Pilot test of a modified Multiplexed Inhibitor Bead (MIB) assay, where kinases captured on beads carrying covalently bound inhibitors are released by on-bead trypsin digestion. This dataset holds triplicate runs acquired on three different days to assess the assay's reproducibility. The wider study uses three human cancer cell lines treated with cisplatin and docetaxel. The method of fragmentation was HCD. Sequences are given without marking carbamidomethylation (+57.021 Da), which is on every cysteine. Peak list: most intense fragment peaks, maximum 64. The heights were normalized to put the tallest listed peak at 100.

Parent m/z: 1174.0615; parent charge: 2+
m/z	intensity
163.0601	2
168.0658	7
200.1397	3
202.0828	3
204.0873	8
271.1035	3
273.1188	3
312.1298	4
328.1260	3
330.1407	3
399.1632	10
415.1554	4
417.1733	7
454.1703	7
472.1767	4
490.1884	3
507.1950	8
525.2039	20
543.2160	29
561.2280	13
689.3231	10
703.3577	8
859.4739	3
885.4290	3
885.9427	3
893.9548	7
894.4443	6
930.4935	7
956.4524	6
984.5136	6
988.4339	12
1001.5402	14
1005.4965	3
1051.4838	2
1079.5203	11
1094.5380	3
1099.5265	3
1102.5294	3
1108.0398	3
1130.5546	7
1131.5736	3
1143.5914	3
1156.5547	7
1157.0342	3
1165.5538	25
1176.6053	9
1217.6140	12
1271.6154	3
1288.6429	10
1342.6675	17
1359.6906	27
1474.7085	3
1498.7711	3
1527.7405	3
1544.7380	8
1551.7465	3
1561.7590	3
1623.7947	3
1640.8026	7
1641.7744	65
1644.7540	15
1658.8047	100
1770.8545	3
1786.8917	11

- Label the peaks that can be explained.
  703.3577 y7+; 859.4739 y8+; 930.4935 y9+; 1001.5402 y10+; 1217.6140 y12+; 1288.6429 y13+; 1359.6906 y14+; 1474.7085 y15+; 1561.7590 y16+; 1658.8047 y17+; 1786.8917 y18+; 893.9548 y18++; 490.1884 b7+; 561.2280 b8+; 689.3231 b9+; 988.4339 b12+; 1644.7540 b19+; 1051.4838 b24++; 1108.0398 b25++; 984.5136 y10-NH3+; 1271.6154 y13-NH3+; 1342.6675 y14-NH3+; 1544.7380 y16-NH3+; 1640.8026 y17-H2O+; 1641.7744 y17-NH3+; 885.4290 y18-NH3++; 271.1035 b4-H2O+; 328.1260 b5-H2O+; 415.1554 b6-H2O+; 472.1767 b7-H2O+; 543.2160 b8-H2O+; 1099.5265 b25-NH3++; 1165.5538 parent-NH3++; 200.1397 internal AK; 202.0828 internal SGG; 273.1188 internal GSGA

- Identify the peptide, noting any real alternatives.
  * GSSGGSGAKPSDAASEAARPATSTLN, probability 0.99

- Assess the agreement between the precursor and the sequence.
  Error +1.6 ppm vs. calculated m/z 1174.0597.